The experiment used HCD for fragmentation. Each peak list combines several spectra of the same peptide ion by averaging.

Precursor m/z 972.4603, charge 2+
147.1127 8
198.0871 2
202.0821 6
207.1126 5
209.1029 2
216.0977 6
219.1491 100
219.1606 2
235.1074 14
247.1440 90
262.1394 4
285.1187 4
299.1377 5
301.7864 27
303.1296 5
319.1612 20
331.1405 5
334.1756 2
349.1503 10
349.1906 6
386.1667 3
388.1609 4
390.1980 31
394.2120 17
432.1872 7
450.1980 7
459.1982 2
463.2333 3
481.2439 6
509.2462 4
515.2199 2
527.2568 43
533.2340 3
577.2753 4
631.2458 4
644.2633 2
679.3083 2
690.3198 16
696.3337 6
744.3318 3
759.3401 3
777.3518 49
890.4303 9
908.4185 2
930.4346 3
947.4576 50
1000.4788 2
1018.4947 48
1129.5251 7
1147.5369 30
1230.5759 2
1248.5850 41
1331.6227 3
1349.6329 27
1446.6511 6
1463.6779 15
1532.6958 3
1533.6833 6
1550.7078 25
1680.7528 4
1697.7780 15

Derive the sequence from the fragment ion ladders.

The neutral mass of the precursor (m/z 972.4603, 2+) is 1942.906 Da.

y-ion series, C-terminus onward, starting at 19.018 (water plus a proton):
y1 147.1127: +128.0949 = K
y2 262.1394: +115.0267 = D
y3 319.1612: +57.0218 = G
y4 390.1980: +71.0368 = A
y5 527.2568: +137.0588 = H
y6 690.3198: +163.0630 = Y
y7 777.3518: +87.0320 = S
y8 890.4303: +113.0785 = L/I
y9 947.4576: +57.0273 = G
y10 1018.4947: +71.0371 = A
y11 1147.5369: +129.0422 = E
y12 1248.5850: +101.0481 = T
y13 1349.6329: +101.0479 = T
y14 1463.6779: +114.0450 = N
y15 1550.7078: +87.0299 = S
y16 1697.7780: +147.0702 = F
Gap between the last y ion and the whole peptide (MH+): 246.14 = perhaps F + V (order unknown)

Stepping through the b ions from the N-terminus, beginning from a proton (1.007):
b2 247.1440: +246.1367 = perhaps F + V (order unknown)
b3 394.2120: +147.0680 = F
b4 481.2439: +87.0319 = S
b6 696.3337: +215.0898 = perhaps N + T, or Q + S (order unknown)

Sequence with mass gaps: <gap 246.1367>FSNTTEAGLSYHAGDK. L stands for leucine or isoleucine, which have the same mass.

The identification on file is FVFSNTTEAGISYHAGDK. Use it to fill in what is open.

The gap of 246.1367 is FV, calculated 246.137.
Calculated mass 1942.906 Da; observed 1942.906 Da.

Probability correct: 99%
Peak identities: y1 at 147.1127 | y2 at 262.1394 | y3 at 319.1612 | y4 at 390.1980 | y5 at 527.2568 | y6 at 690.3198 | y7 at 777.3518 | y8 at 890.4303 | y9 at 947.4576 | y10 at 1018.4947 | y11 at 1147.5369 | y12 at 1248.5850 | y13 at 1349.6329 | y14 at 1463.6779 | y15 at 1550.7078 | y16 at 1697.7780 | b2 at 247.1440 | b3 at 394.2120 | b4 at 481.2439 | b6 at 696.3337 | y5-H2O at 509.2462 | y7-H2O at 759.3401 | y9-NH3 at 930.4346 | y10-H2O at 1000.4788 | y11-H2O at 1129.5251 | y12-H2O at 1230.5759 | y13-H2O at 1331.6227 | y14-NH3 at 1446.6511 | y15-H2O at 1532.6958 | y15-NH3 at 1533.6833 | y16-NH3 at 1680.7528 | b4-H2O at 463.2333 | b5-H2O at 577.2753 | b6-NH3 at 679.3083 | b8-H2O at 908.4185 | a2 at 219.1491 | int NT-H2O at 198.0871 | int SN at 202.0821 | int FS-CO at 207.1126 | int HA at 209.1029 | int NT at 216.0977 | int FS at 235.1074 | int SNT-H2O at 285.1187 | int SNT at 303.1296 | int FSN-H2O at 331.1405 | int VFS at 334.1756 | int FSN at 349.1503 | int SYH at 388.1609 | int FSNT at 450.1980 | int SYHA at 459.1982